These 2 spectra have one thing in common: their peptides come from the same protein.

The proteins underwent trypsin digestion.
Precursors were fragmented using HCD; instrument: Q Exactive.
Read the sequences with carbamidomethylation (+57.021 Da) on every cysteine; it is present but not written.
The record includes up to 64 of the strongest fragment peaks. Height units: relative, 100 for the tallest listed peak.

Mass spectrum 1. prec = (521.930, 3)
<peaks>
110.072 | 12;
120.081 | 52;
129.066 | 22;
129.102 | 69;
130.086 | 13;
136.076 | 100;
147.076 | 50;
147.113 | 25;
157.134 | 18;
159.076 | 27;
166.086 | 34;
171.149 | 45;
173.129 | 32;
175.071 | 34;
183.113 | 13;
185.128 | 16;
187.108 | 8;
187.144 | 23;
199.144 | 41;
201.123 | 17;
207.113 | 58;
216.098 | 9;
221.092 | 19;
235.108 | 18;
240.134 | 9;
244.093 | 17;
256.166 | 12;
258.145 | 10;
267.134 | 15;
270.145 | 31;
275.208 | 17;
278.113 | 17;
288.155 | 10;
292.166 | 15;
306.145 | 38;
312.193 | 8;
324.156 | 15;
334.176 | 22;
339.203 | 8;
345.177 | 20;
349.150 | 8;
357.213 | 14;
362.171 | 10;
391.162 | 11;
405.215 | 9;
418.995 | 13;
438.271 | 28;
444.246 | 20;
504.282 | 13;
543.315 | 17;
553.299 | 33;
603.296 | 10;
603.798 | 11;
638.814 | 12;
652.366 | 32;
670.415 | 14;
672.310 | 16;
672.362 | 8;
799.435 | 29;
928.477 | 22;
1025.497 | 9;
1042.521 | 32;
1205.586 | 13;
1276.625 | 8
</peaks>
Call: SSIAYNEFVDYKK, probability 99%
Explained peaks:
ion	m/z
immonium F	120.08
y1-H2O	129.10
y1-NH3	130.09
immonium Y	136.08
a2	147.08
y1	147.11
b2	175.07
b3-H2O	270.15
y2	275.21
b3	288.16
int AYN	349.15
int FVD	362.17
int NEF	391.16
y3	438.27
y4	553.30
y9(2+)	603.30
y9(2+)+i	603.80
y10(2+)	638.81
y5	652.37
y6	799.44
y7	928.48
y8-NH3	1025.50
y8	1042.52
y9	1205.59
y10	1276.63

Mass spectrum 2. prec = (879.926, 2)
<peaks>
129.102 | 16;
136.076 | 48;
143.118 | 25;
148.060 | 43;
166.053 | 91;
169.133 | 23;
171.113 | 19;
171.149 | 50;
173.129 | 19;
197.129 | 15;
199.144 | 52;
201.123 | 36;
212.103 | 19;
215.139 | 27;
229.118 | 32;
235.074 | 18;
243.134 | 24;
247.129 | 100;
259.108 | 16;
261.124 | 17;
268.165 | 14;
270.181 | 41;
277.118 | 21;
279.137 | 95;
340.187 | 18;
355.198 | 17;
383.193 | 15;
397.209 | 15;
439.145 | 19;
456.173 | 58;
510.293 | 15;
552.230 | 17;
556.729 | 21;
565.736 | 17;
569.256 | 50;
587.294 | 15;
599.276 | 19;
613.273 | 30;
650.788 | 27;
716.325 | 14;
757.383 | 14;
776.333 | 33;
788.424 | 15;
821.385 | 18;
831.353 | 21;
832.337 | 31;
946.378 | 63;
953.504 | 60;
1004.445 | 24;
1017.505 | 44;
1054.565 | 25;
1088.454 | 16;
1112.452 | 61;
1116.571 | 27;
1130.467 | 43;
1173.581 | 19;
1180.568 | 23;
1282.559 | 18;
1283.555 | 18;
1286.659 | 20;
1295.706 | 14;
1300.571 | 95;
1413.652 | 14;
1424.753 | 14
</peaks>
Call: NPDEIFDDPSIGIVVE, probability 99%
Explained peaks:
ion	m/z
y1	148.06
b2	212.10
y2-H2O	229.12
y2	247.13
int GIV	270.18
int PSIG	355.20
b4-NH3	439.15
b4	456.17
b5-NH3	552.23
b5	569.26
b6	716.33
b7	831.35
b8	946.38
b10-H2O	1112.45
b10	1130.47
b12-H2O	1282.56
b12-H2O+i	1283.56
b12	1300.57
b13	1413.65

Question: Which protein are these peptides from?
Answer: Homoserine dehydrogenase (Cthe_1376, A3DF79, Acetivibrio thermocellus).

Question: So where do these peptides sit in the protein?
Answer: NPDEIFDDPSIGIVVE (58-73), SSIAYNEFVDYKK (205-217).

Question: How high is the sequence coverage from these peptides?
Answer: In residues: 29 of 415, or 7%.